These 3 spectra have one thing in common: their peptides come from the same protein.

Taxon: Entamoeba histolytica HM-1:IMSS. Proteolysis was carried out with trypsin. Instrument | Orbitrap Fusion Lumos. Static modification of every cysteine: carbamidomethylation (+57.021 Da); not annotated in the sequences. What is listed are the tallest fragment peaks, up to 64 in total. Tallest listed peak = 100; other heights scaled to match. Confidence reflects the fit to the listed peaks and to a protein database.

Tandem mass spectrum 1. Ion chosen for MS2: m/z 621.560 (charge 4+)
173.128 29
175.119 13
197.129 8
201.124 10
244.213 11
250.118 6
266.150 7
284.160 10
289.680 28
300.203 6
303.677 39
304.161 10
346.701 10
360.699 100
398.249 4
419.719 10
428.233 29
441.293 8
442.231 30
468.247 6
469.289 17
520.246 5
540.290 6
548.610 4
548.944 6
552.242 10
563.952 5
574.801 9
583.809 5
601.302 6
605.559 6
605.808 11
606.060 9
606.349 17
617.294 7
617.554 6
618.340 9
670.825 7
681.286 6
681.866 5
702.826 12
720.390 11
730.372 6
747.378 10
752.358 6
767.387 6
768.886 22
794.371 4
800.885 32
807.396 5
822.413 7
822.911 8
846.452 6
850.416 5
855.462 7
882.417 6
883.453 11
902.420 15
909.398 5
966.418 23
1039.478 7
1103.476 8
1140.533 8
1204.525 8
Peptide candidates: {"RLQAHNYPVSITHGDLTM[+15.9949]EER": "99%"}
Peak assignments: 175.119 y(1), 304.161 y(2), 681.286 y(5), 794.371 y(6), 909.398 y(7), 966.418 y(8), 1103.476 y(9), 552.242 y(9)++, 1204.525 y(10), 702.826 y(12)++, 752.358 y(13)++, 800.885 y(14)++, 882.417 y(15)++, 398.249 b(3), 469.289 b(4), 606.349 b(5), 303.677 b(5)++, 720.390 b(6), 360.699 b(6)++, 883.453 b(7), 442.231 b(7)++, 540.290 b(9)++, 583.809 b(10)++, 563.952 b(15)+++, 730.372 y(6)-CH4SO, 902.420 y(8)-CH4SO, 1039.478 y(9)-CH4SO, 520.246 y(9)-CH4SO++, 1140.533 y(10)-CH4SO, 670.825 y(12)-CH4SO++, 768.886 y(14)-CH4SO++, 850.416 y(15)-CH4SO++, 574.801 b(10)-H2O++, 681.866 b(12)-H2O++, 441.293 a(4), 855.462 a(7), 605.559 prec-CH4SO++++, 173.128 int SI-CO, 197.129 int PV, 201.124 int SI, 266.150 int PVS-H2O, 284.160 int PVS, 605.808 prec-CH4SO++++ 13C, 606.060 prec-CH4SO++++ 13C2

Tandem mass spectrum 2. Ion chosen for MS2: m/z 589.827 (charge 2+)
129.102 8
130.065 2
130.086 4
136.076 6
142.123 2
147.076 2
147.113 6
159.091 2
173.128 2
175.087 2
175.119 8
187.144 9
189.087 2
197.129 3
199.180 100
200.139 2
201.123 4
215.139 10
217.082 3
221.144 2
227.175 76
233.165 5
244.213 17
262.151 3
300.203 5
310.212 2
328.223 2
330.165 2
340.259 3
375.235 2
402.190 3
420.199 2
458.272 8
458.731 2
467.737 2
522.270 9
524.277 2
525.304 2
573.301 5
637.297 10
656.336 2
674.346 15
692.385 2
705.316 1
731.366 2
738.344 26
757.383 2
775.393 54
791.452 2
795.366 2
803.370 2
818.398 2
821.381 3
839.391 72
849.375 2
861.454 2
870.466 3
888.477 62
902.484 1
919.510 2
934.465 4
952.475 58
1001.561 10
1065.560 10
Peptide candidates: {"ILITTDM[+15.9949]LSR": "99%"}
Peak assignments: 175.119 y(1), 262.151 y(2), 375.235 y(3), 522.270 y(4), 637.297 y(5), 738.344 y(6), 839.391 y(7), 420.199 y(7)++, 952.475 y(8), 1065.560 y(9), 227.175 b(2), 340.259 b(3), 458.272 y(4)-CH4SO, 573.301 y(5)-CH4SO, 674.346 y(6)-CH4SO, 775.393 y(7)-CH4SO, 821.381 y(7)-H2O, 888.477 y(8)-CH4SO, 934.465 y(8)-H2O, 467.737 y(8)-H2O++, 1001.561 y(9)-CH4SO, 524.277 y(9)-H2O++, 199.180 a(2), 173.128 int LS-CO, 187.144 int IT-CO, 189.087 int TD-CO, 197.129 int IT-H2O, 201.123 int LS, 215.139 int IT, 217.082 int TD, 310.212 int LIT-H2O, 328.223 int LIT

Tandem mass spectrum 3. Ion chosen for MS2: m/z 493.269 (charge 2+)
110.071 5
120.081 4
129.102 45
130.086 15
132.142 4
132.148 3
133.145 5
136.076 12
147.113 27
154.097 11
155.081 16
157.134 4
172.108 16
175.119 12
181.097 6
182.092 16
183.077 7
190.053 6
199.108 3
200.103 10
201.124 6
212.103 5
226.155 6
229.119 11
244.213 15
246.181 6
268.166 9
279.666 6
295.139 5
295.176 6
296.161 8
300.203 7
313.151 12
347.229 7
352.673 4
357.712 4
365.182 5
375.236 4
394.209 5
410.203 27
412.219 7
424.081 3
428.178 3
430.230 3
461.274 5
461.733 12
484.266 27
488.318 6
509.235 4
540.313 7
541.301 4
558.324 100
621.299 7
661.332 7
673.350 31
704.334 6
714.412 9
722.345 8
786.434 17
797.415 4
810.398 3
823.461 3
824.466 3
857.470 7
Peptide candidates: {"QAIDPNTVK": "99%"}
Peak assignments: 147.113 y(1), 246.181 y(2), 347.229 y(3), 461.274 y(4), 558.324 y(5), 279.666 y(5)++, 673.350 y(6), 786.434 y(7), 857.470 y(8), 200.103 b(2), 129.102 y(1)-H2O, 130.086 y(1)-NH3, 540.313 y(5)-H2O, 541.301 y(5)-NH3, 182.092 b(2)-H2O, 183.077 b(2)-NH3, 295.176 b(3)-H2O, 296.161 b(3)-NH3, 410.203 b(4)-H2O, 621.299 b(6)-H2O, 722.345 b(7)-H2O, 172.108 a(2), 484.266 prec-H2O++, 201.124 int TV, 212.103 int PN, 229.119 int ID, 295.139 int PNT-H2O, 313.151 int PNT, 412.219 int PNTV, 428.178 int DPNT

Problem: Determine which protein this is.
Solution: RNA helicase (EHI_093900, C4LYI1).

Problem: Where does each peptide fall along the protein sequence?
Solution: QAIDPNTVK (154-162), RLQAHNYPVSITHGDLTMEER (276-296), ILITTDMLSR (310-319).

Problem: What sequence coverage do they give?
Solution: The protein has 391 residues and they cover 40 of them (10%).